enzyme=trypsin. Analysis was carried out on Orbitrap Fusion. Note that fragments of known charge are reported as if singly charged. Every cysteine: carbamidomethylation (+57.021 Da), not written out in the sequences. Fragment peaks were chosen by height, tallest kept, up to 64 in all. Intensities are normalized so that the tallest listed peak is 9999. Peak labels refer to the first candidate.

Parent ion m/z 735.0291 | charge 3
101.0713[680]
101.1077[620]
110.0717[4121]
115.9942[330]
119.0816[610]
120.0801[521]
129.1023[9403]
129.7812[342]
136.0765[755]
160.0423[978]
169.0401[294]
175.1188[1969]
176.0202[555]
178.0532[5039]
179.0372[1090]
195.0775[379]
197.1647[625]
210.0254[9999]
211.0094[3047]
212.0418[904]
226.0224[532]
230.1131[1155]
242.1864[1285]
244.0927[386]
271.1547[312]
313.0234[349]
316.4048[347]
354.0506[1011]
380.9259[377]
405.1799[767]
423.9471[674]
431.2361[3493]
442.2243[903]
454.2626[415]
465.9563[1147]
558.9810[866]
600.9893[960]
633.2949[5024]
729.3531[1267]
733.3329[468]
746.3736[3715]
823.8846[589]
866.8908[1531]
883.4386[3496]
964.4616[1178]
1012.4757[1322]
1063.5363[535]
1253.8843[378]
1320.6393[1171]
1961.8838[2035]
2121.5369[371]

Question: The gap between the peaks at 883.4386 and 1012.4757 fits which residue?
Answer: The residue matching the gap of 129.0371 is glutamate (E), residue mass 129.0426.

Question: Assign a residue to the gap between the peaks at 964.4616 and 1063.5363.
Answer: The gap is 99.0747, which matches valine (V), residue mass 99.0684.

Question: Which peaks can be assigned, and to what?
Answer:
* 175.1188 = y1
* 431.2361 = y4
* 633.2949 = y6
* 746.3736 = y7
* 883.4386 = y8
* 442.2243 = y8 2+
* 1012.4757 = y9
* 866.8908 = y15 2+
* 1961.8838 = y17
* 242.1864 = b2
* 964.4616 = b8
* 1063.5363 = b9
* 1320.6393 = b11
* 729.3531 = b12 2+
* 733.3329 = y13-NH3 2+
* 454.2626 = b4-NH3
* 271.1547 = b5-NH3 2+
* 101.1077 = a1
* 230.1131 = int. TQ
* 244.0927 = int. QD
* 101.0713 = Q immonium
* 110.0717 = H immonium
* 136.0765 = Y immonium

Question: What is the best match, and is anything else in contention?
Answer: KLTQSYQDVQEHLSDGAQR
P(correct): 0.99

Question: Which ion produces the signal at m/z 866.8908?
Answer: m/z 866.8908 is due to y15 2+, that is, the last 15 residues (SYQDVQEHLSDGAQR), charge 2+.